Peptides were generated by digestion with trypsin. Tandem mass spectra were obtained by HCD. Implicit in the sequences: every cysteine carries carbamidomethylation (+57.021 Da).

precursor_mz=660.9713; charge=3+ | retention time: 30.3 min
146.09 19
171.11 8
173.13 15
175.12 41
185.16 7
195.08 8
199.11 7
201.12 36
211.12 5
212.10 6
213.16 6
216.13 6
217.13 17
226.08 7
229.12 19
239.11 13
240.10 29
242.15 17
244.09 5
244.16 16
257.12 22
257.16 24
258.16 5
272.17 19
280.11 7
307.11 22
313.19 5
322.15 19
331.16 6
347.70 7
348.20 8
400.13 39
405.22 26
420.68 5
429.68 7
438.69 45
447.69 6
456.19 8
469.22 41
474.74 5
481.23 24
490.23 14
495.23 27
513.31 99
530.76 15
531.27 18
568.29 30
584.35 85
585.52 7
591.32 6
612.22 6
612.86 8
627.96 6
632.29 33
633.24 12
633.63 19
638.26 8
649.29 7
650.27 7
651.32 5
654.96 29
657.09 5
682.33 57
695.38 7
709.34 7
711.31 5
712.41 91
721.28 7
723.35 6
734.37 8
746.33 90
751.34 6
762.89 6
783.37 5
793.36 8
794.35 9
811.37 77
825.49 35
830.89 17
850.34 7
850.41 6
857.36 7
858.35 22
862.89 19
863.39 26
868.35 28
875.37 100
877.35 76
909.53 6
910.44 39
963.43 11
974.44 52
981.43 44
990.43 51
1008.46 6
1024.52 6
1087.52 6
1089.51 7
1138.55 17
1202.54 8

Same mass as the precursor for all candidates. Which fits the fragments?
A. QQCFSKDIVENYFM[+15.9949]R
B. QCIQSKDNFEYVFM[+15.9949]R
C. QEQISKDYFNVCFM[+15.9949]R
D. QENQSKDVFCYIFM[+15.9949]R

Option A. Ion matches (b and y): 13 for A, 5 for B, 4 for C and 3 for D.

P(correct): 0.99
Fragment ions: 175.12 [y1] | 239.11 [b2-H2O] | 240.10 [b2-NH3] | 257.12 [b2] | 258.16 [y2-CH4SO] | 322.15 [y2] | 331.16 [SKD internal] | 400.13 [b3-NH3] | 405.22 [y3-CH4SO] | 438.69 [b7-H2O++] | 447.69 [b7++] | 469.22 [y3] | 495.23 [b8-H2O++] | 568.29 [y4-CH4SO] | 632.29 [y4] | 633.24 [b5-H2O] | 654.96 [prec-H2O+++] | 682.33 [y5-CH4SO] | 709.34 [y11++] | 746.33 [y5] | 811.37 [y6-CH4SO] | 830.89 [y13-CH4SO++] | 857.36 [y6-H2O] | 858.35 [y6-NH3] | 862.89 [y13++] | 863.39 [y13++ 13C] | 875.37 [y6] | 877.35 [b7-NH3] | 910.44 [y7-CH4SO] | 974.44 [y7] | 990.43 [b8-NH3] | 1087.52 [y8] | 1138.55 [y9-CH4SO] | 1202.54 [y9]